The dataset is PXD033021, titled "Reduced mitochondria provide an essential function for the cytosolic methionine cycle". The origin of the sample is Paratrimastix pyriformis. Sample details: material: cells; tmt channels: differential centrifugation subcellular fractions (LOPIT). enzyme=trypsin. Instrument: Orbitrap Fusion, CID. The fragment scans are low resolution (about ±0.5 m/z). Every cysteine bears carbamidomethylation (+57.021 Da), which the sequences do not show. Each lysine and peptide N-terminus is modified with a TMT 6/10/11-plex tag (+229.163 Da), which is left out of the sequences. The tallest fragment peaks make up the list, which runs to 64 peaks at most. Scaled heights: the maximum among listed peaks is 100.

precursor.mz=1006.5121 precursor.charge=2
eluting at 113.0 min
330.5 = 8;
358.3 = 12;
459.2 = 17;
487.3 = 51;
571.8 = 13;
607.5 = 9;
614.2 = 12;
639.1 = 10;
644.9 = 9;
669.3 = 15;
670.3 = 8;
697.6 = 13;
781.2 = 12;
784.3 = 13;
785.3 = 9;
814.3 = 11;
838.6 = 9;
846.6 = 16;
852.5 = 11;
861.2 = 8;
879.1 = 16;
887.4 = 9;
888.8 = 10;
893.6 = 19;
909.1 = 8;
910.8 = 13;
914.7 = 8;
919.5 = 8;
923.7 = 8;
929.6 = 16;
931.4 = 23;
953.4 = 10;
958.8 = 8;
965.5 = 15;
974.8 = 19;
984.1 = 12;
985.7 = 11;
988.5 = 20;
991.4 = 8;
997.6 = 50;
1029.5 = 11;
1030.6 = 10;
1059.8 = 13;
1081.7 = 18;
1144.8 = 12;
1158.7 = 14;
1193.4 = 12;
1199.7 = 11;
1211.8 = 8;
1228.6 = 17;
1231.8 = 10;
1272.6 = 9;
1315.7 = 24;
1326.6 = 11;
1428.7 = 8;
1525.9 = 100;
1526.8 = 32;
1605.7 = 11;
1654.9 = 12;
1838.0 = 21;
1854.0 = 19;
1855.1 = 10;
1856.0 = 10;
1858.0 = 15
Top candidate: GAEPLSFQTACLTMTR
Probability: 0.99
Calculated monoisotopic mass: 2011.0070 Da
Precursor mass error: +1.3 ppm
Share of listed intensity explained: 50%
Bonds covered: 11 of 15
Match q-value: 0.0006
Protein match: Ribosomal RNA processing protein 36 (PAPYR_2687, A0ABQ8UNV0)
Position in protein: 862-877
Species: Paratrimastix pyriformis
Order not fixed by the main ion series: G1-A2, C11-T13, M14-T15
Annotated peaks:
330.5 = 8 = a2;
358.3 = 12 = b2;
459.2 = 17 = ?;
487.3 = 51 = b3;
571.8 = 13 = ?;
607.5 = 9 = ?;
614.2 = 12 = ?;
639.1 = 10 = ?;
644.9 = 9 = ?;
669.3 = 15 = ?;
670.3 = 8 = ?;
697.6 = 13 = b5;
781.2 = 12 = y6;
784.3 = 13 = b6;
785.3 = 9 = ?;
814.3 = 11 = ?;
838.6 = 9 = ?;
846.6 = 16 = ?;
852.5 = 11 = y7;
861.2 = 8 = ?;
879.1 = 16 = ?;
887.4 = 9 = ?;
888.8 = 10 = ?;
893.6 = 19 = ?;
909.1 = 8 = ?;
910.8 = 13 = ?;
914.7 = 8 = b7-NH3;
919.5 = 8 = ?;
923.7 = 8 = ?;
929.6 = 16 = ?;
931.4 = 23 = b7;
953.4 = 10 = y8;
958.8 = 8 = ?;
965.5 = 15 = ?;
974.8 = 19 = ?;
984.1 = 12 = ?;
985.7 = 11 = ?;
988.5 = 20 = ?;
991.4 = 8 = ?;
997.6 = 50 = parent-H2O++;
1029.5 = 11 = ?;
1030.6 = 10 = ?;
1059.8 = 13 = b8;
1081.7 = 18 = y9;
1144.8 = 12 = ?;
1158.7 = 14 = ?;
1193.4 = 12 = ?;
1199.7 = 11 = ?;
1211.8 = 8 = y10-NH3;
1228.6 = 17 = y10;
1231.8 = 10 = b10;
1272.6 = 9 = ?;
1315.7 = 24 = y11;
1326.6 = 11 = ?;
1428.7 = 8 = y12;
1525.9 = 100 = y13;
1526.8 = 32 = y13 isotope;
1605.7 = 11 = b13;
1654.9 = 12 = y14;
1838.0 = 21 = b15;
1854.0 = 19 = ?;
1855.1 = 10 = ?;
1856.0 = 10 = ?;
1858.0 = 15 = ?